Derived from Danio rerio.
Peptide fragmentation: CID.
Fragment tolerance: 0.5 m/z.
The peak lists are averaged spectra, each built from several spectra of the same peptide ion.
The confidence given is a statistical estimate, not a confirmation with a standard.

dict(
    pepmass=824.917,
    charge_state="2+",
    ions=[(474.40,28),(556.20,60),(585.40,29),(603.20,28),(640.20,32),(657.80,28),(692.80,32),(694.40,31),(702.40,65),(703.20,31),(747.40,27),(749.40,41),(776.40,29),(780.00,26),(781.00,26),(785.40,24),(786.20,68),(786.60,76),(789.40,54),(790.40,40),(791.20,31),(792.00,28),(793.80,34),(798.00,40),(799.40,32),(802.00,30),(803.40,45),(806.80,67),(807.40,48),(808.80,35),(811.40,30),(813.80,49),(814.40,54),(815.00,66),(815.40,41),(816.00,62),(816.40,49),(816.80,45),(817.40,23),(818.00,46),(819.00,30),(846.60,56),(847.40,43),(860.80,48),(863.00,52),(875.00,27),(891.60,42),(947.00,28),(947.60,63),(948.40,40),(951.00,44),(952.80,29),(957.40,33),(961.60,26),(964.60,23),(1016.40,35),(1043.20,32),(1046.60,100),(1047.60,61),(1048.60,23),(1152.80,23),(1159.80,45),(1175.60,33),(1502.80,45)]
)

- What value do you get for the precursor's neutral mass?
  1647.819 Da, from (m/z − 1.00728) × 2.

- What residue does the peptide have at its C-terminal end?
  Lysine (K)

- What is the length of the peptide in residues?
  Its length is 16 residues.

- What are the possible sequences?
  DGSETIVTGSLDDLVK
Assignment confidence: high, 99%

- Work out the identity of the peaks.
  * 1046.60 = y10
* 702.40 = y6 or b7
* 947.60 = y9
* 1047.60 = y10 isotope
* 846.60 = y8
* 789.40 = y7
* 816.40 = precursor-H2O 2+
* 1502.80 = b15
* 803.40 = b8
* 1159.80 = y11
* 948.40 = y9 isotope
* 1175.60 = b12
* 585.40 = b6-H2O
* 474.40 = y4
* 603.20 = b6
* 785.40 = b8-H2O

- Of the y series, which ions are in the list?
  y4, y7, y8, y9, y10 and y11.

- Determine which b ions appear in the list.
  b6, b8, b12 and b15.

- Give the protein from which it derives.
  Superkiller complex protein 8 (skic8, Q6P5M2), residues 30 to 45.